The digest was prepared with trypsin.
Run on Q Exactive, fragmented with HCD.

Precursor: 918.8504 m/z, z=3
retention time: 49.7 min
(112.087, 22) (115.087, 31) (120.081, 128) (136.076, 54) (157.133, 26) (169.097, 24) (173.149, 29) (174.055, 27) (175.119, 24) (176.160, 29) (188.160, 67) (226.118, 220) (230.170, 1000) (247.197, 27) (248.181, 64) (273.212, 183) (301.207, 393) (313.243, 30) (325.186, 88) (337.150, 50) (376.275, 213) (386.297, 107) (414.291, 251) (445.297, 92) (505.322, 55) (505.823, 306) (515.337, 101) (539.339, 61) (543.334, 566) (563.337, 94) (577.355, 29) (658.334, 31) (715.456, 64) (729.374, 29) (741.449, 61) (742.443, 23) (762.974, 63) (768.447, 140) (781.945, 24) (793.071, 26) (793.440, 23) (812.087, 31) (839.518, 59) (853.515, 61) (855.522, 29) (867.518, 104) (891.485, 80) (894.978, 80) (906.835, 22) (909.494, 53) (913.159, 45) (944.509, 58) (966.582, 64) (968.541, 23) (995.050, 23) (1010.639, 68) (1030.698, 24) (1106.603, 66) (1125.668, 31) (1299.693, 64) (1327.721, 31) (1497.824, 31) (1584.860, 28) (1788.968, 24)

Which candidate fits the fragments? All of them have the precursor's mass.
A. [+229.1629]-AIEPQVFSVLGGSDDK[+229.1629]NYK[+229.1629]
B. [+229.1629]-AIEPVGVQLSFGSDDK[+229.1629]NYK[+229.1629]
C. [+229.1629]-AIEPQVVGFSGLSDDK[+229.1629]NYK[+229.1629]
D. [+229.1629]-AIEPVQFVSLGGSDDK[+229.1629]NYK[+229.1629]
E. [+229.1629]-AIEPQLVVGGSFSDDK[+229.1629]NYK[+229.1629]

Selected: C, [+229.1629]-AIEPQVVGFSGLSDDK[+229.1629]NYK[+229.1629].

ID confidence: very high, 99%
Matched peaks: 230.170 = whole tag; 543.334 = b3; 301.207 = b1; 505.823 = y4^2; 414.291 = b2; 226.118 = PQ internal; 376.275 = y1; 273.212 = a1; 768.447 = b5; 120.081 = F immonium; 386.297 = a2; 867.518 = b6; 515.337 = a3; 563.337 = y5^2; 325.186 = PQV internal; 894.978 = y12^2; 1010.639 = y4; 1106.603 = y16^2; 966.582 = b7; 539.339 = y2; 839.518 = a6; 944.509 = y13^2; 136.076 = Y immonium; 1327.721 = y7; 1497.824 = y9; 1125.668 = y5; 1584.860 = y10; 1788.968 = y12